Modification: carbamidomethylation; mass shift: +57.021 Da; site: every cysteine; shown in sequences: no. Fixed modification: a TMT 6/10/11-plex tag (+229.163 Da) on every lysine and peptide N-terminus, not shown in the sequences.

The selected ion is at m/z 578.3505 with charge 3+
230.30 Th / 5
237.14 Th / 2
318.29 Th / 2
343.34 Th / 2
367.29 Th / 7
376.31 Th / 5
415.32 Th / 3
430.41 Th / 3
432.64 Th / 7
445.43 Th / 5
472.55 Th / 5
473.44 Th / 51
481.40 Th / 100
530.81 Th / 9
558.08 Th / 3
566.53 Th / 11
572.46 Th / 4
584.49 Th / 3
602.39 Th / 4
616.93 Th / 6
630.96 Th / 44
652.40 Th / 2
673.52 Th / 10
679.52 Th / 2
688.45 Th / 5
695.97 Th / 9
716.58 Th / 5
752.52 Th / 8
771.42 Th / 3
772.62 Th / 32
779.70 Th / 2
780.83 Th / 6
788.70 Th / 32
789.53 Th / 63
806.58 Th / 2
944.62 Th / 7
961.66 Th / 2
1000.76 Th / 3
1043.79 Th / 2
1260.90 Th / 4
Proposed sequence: LSFRLDVAEPK (prob. 0.99)
Modified residues: only the fixed ones
Monoisotopic mass: 1732.0289 Da
Precursor error: +0.4 ppm
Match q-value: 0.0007
Organism: Mus musculus
Measured neutral mass: 1732.030 Da
Residues the ladder does not order: F3-R4, L5-D6
Fragment annotation:
- b1, 343.34
- b4^2, 367.29
- y1, 376.31
- b2, 430.41
- b6-H2O^2, 472.55
- y2, 473.44
- b6^2, 481.40
- b7^2, 530.81
- b8^2, 566.53
- precursor-H2O^3, 572.46
- y3-H2O, 584.49
- y3, 602.39
- b9^2, 630.96
- y9^2, 652.40
- y4, 673.52
- b10^2, 679.52
- y10^2, 695.97
- b4-NH3, 716.58
- y5, 772.62
- b6-NH3, 944.62
- b6, 961.66
- y7, 1000.76
- b9, 1260.90

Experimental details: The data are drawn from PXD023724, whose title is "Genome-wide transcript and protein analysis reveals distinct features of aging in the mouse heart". Organism(s): Mus musculus. Sample conditions: strain: Diversity Outbred; material: heart; mixed in run: 10 mice of ages 6, 12 and 18 months, both sexes. The protease here was trypsin. Data were collected with CID fragmentation on Orbitrap Fusion. Fragment tolerance: 0.5 m/z.